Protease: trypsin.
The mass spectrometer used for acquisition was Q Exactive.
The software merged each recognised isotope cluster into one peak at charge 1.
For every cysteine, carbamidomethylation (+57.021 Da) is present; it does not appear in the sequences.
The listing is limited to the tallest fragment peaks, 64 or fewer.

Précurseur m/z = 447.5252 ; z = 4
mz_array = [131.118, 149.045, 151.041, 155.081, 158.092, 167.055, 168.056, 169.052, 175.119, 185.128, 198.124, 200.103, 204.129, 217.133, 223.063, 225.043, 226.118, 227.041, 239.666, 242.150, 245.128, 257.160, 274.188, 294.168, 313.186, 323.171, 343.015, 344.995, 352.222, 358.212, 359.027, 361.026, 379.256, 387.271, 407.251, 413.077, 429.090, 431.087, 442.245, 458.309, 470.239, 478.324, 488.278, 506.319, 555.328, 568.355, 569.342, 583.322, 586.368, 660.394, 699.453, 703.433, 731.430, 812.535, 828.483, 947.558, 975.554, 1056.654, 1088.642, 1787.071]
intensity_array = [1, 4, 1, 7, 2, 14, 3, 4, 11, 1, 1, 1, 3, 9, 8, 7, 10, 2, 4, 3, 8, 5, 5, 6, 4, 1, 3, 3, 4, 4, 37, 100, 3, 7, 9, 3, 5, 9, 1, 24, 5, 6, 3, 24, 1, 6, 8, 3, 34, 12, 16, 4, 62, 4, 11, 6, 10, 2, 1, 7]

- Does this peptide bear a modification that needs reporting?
  Modifications to report: none.

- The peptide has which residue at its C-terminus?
  It is arginine (R).

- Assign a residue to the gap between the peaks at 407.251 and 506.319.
  Gap 99.068: valine (V), residue mass 99.068.

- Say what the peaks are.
  175.119 y1 +R, 274.188 y2 +V, 387.271 y3 +L, 458.309 y4 +A, 586.368 y5 +Q, 699.453 y6 +L, 812.535 y7 +L, 1056.654 y9 +PF, 294.168 b2 +RH, 407.251 b3 +L, 204.129 b3++, 506.319 b4 +V, 660.394 b6 +PG, 731.430 b7 +A, 828.483 b8 +P, 975.554 b9 +F, 488.278 b9++, 1088.642 b10 +L, 158.092 y1-NH3, 257.160 y2-NH3, 569.342 y5-NH3, 379.256 a3, 478.324 a4, 703.433 a7, 947.558 a9, 1787.071 precursor, 155.081 PG internal, 185.128 AL internal, 200.103 QA internal, 217.133 PF-CO internal, 226.118 PGA internal, 242.150 LQ internal, 245.128 PF internal, 313.186 LQA internal, 323.171 PGAP internal, 358.212 PFL internal, 470.239 PGAPF internal, 583.322 PGAPFL internal

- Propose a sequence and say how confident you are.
    RHLVPGAPFLLQALVR (prob. 0.99)

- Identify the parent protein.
  Complement C4-A (C4A, P0C0L4), residues 376 to 391 (other genes whose proteins hold it: 1).

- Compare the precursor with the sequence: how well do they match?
  Calc. m/z 447.5255, error -0.7 ppm.

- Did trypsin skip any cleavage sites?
  The missed-cleavage count is 1, with no cut after R1.

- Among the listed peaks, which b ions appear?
  b2, b3, b4, b6, b7, b8, b9 and b10.